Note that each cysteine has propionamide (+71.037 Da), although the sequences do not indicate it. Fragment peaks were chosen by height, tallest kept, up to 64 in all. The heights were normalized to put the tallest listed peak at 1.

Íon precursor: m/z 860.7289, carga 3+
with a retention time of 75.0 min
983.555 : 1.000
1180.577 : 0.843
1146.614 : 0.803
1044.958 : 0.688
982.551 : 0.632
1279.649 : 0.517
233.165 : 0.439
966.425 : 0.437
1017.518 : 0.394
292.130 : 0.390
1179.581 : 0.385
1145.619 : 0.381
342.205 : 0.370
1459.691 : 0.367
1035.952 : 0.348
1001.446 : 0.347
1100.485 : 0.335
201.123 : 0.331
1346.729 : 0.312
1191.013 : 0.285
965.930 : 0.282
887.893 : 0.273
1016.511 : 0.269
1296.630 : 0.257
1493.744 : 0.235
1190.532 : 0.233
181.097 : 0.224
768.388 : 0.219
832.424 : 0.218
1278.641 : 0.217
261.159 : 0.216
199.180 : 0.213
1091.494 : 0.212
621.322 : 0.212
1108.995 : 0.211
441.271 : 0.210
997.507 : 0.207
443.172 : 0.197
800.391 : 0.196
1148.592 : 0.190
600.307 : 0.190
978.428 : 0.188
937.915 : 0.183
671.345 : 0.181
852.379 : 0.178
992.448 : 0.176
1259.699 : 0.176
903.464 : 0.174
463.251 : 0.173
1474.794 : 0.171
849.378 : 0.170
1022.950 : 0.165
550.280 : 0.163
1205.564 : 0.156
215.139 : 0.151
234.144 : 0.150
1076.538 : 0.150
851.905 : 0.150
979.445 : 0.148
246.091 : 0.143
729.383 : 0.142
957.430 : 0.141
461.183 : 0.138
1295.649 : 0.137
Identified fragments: y5 at 463.25 | y6 +H at 600.31 | y7 +A at 671.35 | y8 +E at 800.39 | y10 +YI at 1076.54 | y11 +E at 1205.56 | y15^2+ at 852.38 | y16^2+ +A at 887.89 | y18^2+ +GV at 965.93 | y19^2+ +A at 1001.45 | y20^2+ +S at 1044.96 | y21^2+ +Q at 1109.00 | y22^2+ +Y at 1190.53 | b2 +SL at 201.12 | y18-NH3^2+ at 957.43 | y19-H2O^2+ at 992.45 | y20-H2O^2+ at 1035.95 | y21-NH3^2+ at 1100.49 | y18^2+ iso1 at 966.43
Call: SLYQSAGVAPESFEYIEAHGTGTK + a potassium ion in place of a proton (+37.956 Da) (site open)
ID confidence: probable, 90%
Source protein: Fatty acid synthase (FASN, P49327) | Position in protein: 275-298 | Species: Homo sapiens

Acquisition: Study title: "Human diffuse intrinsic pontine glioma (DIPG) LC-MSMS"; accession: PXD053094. Sampled organism(s): Homo sapiens. Experimental condition: material: anti-Flag immunoprecipitate from whole-cell lysate; extract: Flag affinity pull-down, SDS-PAGE gel bands. Digestion: trypsin. Acquisition: HCD on Q Exactive HF.